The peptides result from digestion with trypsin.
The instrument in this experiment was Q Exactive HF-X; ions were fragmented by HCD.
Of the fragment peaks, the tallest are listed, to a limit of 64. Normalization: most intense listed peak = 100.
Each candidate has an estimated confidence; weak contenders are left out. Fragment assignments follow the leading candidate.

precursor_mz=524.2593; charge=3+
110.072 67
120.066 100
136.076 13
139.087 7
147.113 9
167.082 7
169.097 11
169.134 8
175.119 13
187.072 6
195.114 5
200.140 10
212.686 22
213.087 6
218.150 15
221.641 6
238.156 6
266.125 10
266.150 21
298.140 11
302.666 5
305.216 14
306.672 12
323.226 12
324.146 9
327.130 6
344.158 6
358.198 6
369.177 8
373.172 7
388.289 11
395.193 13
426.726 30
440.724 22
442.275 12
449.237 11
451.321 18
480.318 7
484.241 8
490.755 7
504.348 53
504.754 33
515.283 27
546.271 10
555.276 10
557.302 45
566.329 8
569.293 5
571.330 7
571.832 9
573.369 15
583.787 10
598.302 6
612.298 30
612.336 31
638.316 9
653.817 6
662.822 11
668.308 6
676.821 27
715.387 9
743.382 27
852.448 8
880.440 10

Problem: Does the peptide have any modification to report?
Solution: Yes. Modification(s): a TMTpro tag on the N-terminus.

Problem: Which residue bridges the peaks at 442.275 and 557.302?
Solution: The difference is 115.027, which corresponds to aspartate (D), residue mass 115.027.

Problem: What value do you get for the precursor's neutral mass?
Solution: 1569.756 Da = 3 × (m/z − 1.00728).

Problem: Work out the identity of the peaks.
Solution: 110.072 = imm H, 120.066 = y1, 187.072 = int GE, 221.641 = b1 2+, 266.125 = int HQ, 305.216 = whole tag, 324.146 = int WH, 344.158 = int QTGG, 440.724 = b4 2+, 442.275 = b1, 504.754 = b5 2+, 546.271 = b6-H2O 2+, 555.276 = b6 2+, 557.302 = b2, 583.787 = b7 2+, 612.298 = b8 2+, 668.308 = b9-NH3 2+, 676.821 = b9 2+, 715.387 = a3, 743.382 = b3, 852.448 = a4, 880.440 = b4

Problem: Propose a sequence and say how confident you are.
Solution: [+304.2071]-HDWHQTGGEVT
Match probability: 99%

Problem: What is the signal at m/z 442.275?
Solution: Peak at m/z 442.275, assigned b1: the first residue (H), charge 1+.